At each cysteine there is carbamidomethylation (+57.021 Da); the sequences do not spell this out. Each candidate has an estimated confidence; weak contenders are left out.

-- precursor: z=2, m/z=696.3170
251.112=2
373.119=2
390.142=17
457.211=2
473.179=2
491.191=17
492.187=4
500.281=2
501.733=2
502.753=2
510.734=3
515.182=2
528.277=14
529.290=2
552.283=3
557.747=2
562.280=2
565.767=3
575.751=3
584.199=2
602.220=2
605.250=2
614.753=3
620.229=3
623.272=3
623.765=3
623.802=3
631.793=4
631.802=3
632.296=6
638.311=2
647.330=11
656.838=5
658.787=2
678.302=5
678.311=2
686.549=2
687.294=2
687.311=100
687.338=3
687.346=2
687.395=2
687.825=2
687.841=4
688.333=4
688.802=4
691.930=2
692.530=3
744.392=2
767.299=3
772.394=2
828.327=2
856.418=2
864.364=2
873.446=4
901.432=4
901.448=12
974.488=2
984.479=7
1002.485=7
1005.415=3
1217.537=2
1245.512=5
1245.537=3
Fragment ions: 373.119 (y2-NH3+) | 390.142 (y2+) | 473.179 (y3-H2O+) | 491.191 (y3+) | 500.281 (a4+) | 501.733 (y7-H2O++) | 510.734 (y7++) | 528.277 (b4+) | 602.220 (y4-H2O+) | 614.753 (b9-NH3++) | 620.229 (y4+) | 623.272 (b9++) | 631.793 (y9++) | 632.296 (y9++ M+1) | 647.330 (parent-H3PO4++) | 687.311 (parent-H2O++) | 767.299 (y5+) | 772.394 (b6+) | 864.364 (y6+) | 873.446 (a7+) | 901.448 (b7+) | 974.488 (a8+) | 984.479 (b8-H2O+) | 1002.485 (b8+) | 1245.512 (b9+) | 1245.537 (y9-NH3+)
Proposed sequence: EIERPFETY[Phospho]K
Confidence: 99%
Monoisotopic mass: 1390.6170 Da; Precursor mass error: +1.8 ppm; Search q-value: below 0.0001; Protein's organism: Homo sapiens; Precursor neutral mass: 1390.619 Da; Residues whose order the peaks leave open: I2-E3

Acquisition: Taxonomy: Homo sapiens. Experimental condition: strain: HEK293T; material: cell lysate; extract: TiO2 phosphopeptide enrichment. Protein cleavage by trypsin.